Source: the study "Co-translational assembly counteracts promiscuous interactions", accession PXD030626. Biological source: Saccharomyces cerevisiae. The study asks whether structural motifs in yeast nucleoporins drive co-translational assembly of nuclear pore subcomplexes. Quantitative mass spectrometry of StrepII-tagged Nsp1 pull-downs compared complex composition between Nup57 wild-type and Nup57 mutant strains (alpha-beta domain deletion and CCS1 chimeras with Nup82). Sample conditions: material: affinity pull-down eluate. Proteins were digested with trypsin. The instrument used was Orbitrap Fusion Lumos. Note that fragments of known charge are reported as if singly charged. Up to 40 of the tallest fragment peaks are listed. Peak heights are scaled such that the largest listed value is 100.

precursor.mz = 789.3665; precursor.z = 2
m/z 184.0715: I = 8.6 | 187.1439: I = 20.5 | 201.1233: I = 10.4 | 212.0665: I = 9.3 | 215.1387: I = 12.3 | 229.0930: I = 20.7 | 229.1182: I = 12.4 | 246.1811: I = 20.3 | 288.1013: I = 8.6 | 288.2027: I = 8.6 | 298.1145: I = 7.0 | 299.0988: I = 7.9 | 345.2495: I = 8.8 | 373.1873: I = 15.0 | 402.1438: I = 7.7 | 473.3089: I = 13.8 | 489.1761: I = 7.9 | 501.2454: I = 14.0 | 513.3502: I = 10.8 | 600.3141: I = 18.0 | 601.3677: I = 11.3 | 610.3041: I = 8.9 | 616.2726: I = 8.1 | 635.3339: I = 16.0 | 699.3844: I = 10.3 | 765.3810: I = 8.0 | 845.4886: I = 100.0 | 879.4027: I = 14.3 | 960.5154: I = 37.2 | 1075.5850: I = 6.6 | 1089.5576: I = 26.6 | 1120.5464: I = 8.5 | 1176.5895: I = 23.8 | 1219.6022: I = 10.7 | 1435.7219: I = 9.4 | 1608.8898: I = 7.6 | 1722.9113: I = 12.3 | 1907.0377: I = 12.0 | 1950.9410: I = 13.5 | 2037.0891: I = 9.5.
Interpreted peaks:
246.1811  y2 +VK
345.2495  y3 +V
473.3089  y4 +Q
601.3677  y5 +Q
845.4886  y7 +PF
960.5154  y8 +D
1089.5576  y9 +E
1176.5895  y10 +S
288.1013  b2 +[Acetyl]-MN
402.1438  b3 +N
489.1761  b4 +S
229.0930  int(NN)
373.1873  int(PFQ)
501.2454  int(PFQQ)
600.3141  int(PFQQV)
699.3844  int(PFQQVV)
Match: [Acetyl]-MNNSEDPFQQVVK
How sure: 99%
PTMs: acetylation on the N-terminus; Chemical formula: C67H104N18O24S; Calculated monoisotopic mass: 1576.7192 Da; Precursor mass error: -0.5 ppm; Backbone bonds with an ion: 9 of 12; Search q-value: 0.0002; Source protein: t-SNARE affecting a late Golgi compartment protein 1 (TLG1, Q03322); Organism: Saccharomyces cerevisiae